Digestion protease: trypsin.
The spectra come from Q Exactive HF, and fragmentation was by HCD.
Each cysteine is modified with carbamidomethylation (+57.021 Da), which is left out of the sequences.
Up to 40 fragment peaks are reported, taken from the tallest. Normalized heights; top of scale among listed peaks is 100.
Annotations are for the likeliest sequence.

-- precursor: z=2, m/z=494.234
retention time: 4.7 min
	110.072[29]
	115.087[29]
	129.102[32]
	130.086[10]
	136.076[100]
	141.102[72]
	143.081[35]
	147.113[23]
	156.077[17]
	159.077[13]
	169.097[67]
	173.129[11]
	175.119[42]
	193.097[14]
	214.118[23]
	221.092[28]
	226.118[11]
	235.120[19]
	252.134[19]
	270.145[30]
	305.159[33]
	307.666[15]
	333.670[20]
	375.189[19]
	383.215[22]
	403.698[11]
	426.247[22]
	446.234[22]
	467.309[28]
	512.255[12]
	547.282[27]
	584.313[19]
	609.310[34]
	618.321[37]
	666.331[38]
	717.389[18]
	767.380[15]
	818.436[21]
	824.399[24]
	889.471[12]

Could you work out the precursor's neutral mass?
By the relation M = (m/z − 1.00728) × 2, M is 986.453 Da.

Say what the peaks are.
175.119 is y1 +R; 383.215 is y3 +AH; 512.255 is y4 +E; 609.310 is y5 +P; 305.159 is y5++; 666.331 is y6 +G; 333.670 is y6++; 767.380 is y7 +T; 824.399 is y8 +G; 221.092 is b2 +YG; 375.189 is y7-H2O++; 403.698 is y8-H2O++; 193.097 is a2; 159.077 is int. GT; 110.072 is immonium H; 136.076 is immonium Y

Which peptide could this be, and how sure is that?
YGTGPEAHR
How sure: strong